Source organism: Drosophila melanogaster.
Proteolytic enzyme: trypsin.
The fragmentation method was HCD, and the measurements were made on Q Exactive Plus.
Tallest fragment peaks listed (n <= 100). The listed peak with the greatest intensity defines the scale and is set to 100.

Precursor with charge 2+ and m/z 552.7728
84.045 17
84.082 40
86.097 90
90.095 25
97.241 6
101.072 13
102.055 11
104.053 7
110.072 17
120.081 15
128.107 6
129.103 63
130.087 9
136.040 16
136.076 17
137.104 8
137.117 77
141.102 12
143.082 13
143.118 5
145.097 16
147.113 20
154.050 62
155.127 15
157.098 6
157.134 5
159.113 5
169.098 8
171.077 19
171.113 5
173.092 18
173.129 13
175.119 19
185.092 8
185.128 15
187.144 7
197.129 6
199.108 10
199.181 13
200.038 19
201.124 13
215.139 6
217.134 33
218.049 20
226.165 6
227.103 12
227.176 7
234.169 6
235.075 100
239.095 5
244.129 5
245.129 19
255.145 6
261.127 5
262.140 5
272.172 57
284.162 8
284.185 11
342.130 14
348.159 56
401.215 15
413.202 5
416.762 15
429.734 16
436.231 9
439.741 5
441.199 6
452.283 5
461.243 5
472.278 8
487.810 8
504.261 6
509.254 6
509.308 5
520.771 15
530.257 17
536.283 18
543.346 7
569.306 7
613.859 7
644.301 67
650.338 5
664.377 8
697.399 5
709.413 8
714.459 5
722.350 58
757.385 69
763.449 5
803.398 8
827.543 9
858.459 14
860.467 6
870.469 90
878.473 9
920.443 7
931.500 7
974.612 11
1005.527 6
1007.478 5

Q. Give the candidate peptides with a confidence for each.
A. SM[Oxidation]LLNEQ[Deamidated]PR
Confidence: confident
Next best: nothing close

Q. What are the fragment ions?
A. [(175.12, "y1"), (272.17, "y2"), (401.22, "y3"), (530.26, "y4"), (644.30, "y5"), (757.39, "y6"), (870.47, "y7"), (509.25, "y8++"), (235.08, "b2"), (348.16, "b3"), (461.24, "b4"), (255.15, "y2-NH3"), (171.08, "b2-CH4SO"), (284.16, "b3-CH4SO"), (520.77, "p-CH4SO++"), (84.05, "immonium E-H2O"), (86.10, "immonium L/I"), (102.06, "immonium E"), (104.05, "immonium M")]